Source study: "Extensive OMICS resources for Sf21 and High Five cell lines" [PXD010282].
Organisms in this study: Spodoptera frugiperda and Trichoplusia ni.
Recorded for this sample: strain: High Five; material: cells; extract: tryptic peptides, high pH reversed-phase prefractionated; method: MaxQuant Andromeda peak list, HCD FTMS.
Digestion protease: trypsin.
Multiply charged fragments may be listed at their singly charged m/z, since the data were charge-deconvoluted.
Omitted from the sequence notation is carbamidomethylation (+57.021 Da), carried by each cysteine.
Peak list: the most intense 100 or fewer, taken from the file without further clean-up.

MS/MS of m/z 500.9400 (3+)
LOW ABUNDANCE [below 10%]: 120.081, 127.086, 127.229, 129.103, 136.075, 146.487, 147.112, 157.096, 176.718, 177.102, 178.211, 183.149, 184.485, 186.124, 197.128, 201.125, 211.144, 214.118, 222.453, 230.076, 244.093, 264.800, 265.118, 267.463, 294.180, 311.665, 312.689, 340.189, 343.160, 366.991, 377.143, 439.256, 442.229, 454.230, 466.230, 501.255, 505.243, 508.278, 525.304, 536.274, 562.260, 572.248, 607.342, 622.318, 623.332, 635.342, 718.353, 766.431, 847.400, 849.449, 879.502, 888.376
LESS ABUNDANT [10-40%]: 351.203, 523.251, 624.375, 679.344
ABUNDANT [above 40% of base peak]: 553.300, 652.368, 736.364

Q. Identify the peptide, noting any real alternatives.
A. VPLENVLGGVGN(deam)GFK (very high, 99%)

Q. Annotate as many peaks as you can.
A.
147.112	y(1)
294.180	y(2)
351.203	y(3)
466.230	y(4)
523.251	y(5)
622.318	y(6)
311.665	y(6)++
679.344	y(7)
736.364	y(8)
849.449	y(9)
197.128	b(2)
439.256	b(4)
553.300	b(5)
652.368	b(6)
879.502	b(9)
129.103	y(1)-H2O
536.274	b(5)-NH3
635.342	b(6)-NH3
525.304	a(5)
624.375	a(6)
157.096	int. GV
183.149	int. PL-CO
186.124	int. NV-CO
211.144	int. PL
214.118	int. NV
230.076	int. GN(deam)G
244.093	int. EN
340.189	int. PLE
343.160	int. ENV
454.230	int. PLEN
120.081	imm(F)

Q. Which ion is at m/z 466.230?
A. The m/z 466.230 peak is y(4), meaning the last 4 residues (NGFK), charge 1+.